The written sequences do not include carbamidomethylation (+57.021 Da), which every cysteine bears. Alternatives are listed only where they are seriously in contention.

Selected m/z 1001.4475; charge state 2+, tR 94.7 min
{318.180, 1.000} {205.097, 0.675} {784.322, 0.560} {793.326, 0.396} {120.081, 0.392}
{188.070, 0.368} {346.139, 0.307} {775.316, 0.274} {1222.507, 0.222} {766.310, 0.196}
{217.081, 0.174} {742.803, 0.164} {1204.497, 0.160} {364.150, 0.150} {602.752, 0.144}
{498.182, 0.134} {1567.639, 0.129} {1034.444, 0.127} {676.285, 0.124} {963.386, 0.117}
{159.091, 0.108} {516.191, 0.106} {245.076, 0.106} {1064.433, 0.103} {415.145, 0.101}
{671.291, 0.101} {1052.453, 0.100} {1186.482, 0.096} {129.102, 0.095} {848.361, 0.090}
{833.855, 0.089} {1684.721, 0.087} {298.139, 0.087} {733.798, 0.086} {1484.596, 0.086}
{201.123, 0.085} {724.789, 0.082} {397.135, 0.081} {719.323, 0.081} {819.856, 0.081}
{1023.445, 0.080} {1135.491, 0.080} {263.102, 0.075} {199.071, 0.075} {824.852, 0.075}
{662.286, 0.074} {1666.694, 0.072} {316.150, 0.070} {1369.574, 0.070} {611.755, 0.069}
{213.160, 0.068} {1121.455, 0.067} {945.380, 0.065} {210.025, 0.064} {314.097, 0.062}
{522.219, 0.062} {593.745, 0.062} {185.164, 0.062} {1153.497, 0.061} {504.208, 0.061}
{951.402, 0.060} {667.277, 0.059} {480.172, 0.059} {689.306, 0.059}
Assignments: 120.081 -> Imm-F, 159.091 -> Imm-W, 185.164 -> internal-VL-CO, 201.123 -> internal-TV, 205.097 -> y1, 213.160 -> internal-VL, 217.081 -> a2, 245.076 -> b2, 263.102 -> internal-FD, 298.139 -> internal-DTV-H2O, 314.097 -> b3-H2O, 316.150 -> internal-DTV, 318.180 -> y2, 346.139 -> internal-TFD-H2O, 364.150 -> internal-TFD, 415.145 -> b4-H2O, 516.191 -> b5-H2O, 602.752 -> b12-H2O(2+), 611.755 -> b12(2+), 676.285 -> b13-H2O(2+), 719.323 -> b7, 733.798 -> b14-H2O(2+), 742.803 -> b14(2+), 784.322 -> b15-H2O(2+), 793.326 -> b15(2+), 833.855 -> b16-H2O(2+), 848.361 -> b8, 945.380 -> b9-H2O, 963.386 -> b9, 1064.433 -> b10, 1121.455 -> b11, 1204.497 -> b12-H2O, 1222.507 -> b12, 1369.574 -> b13, 1484.596 -> b14, 1567.639 -> b15-H2O, 1666.694 -> b16-H2O, 1684.721 -> b16
Possible peptides: {"EDSTTGKEDTGTFDTVLW": "secure"}
Molecular formula: C86H128N20O35
Theoretical neutral mass: 2000.8851 Da
Matched intensity: 71%
Protein: Thioredoxin reductase 2, mitochondrial (TXNRD2, Q9NNW7)
Location: 297-314
Protein's organism: Homo sapiens
Neutral mass: 2000.880 Da

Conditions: Sample from Homo sapiens. The protease here was chymotrypsin. Mass spectrometer Q Exactive Plus, fragmentation HCD.